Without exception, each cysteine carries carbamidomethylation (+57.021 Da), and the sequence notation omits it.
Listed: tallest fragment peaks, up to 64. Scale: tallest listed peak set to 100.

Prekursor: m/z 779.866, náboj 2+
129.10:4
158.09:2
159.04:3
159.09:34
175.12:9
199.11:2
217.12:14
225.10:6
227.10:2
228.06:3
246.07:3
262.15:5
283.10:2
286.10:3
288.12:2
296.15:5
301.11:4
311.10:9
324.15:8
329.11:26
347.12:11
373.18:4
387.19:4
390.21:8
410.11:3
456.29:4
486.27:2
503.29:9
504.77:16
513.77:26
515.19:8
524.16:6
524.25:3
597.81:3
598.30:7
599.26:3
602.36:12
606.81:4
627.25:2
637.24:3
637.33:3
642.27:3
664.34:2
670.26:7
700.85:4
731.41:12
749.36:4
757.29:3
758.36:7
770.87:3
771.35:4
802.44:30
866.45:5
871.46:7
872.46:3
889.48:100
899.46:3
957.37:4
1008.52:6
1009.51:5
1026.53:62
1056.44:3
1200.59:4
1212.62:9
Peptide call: [+43.0058]-DSTWHSAEVIQSR [99%]
Calculated monoisotopic mass: 1557.7172 Da | From protein: Histone acetyltransferase KAT8 (KAT8, Q9H7Z6) | Location: 67-79 | Species: Homo sapiens | Observed mass: 1557.717 Da | Stretches of unproven order: none
Interpreted peaks: y1 at 175.12; y2 at 262.15; y3 at 390.21; y4 at 503.29; y5 at 602.36; y6 at 731.41; y7 at 802.44; y8 at 889.48; y9 at 1026.53; y9++ at 513.77; y10 at 1212.62; y10++ at 606.81; y12++ at 700.85; b1 at 159.04; b2 at 246.07; b3 at 347.12; b5 at 670.26; b6 at 757.29; b8 at 957.37; b9 at 1056.44; y1-NH3 at 158.09; y3-NH3 at 373.18; y4-NH3 at 486.27; y8-H2O at 871.46; y8-NH3 at 872.46; y9-H2O at 1008.52; y9-NH3 at 1009.51; y9-H2O++ at 504.77; y10-H2O++ at 597.81; y10-NH3++ at 598.30; b2-H2O at 228.06; b3-H2O at 329.11; b4-H2O at 515.19; a5 at 642.27; p-H2O++ at 770.87; p-NH3++ at 771.35; int. HS at 225.10; int. SAE at 288.12; int. WH-CO at 296.15; int. WH at 324.15; int. SAEV at 387.19; imm W at 159.09

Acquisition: In terms of species, the sample is from Homo sapiens. Sample conditions: clinical group: histologically normal; time: adult; material: CD4+ T cells; extract: basic reversed-phase peptide fractionation; method: basic reversed-phase fractionation, LTQ Orbitrap Elite; fraction: 17. Fragmentation used: HCD.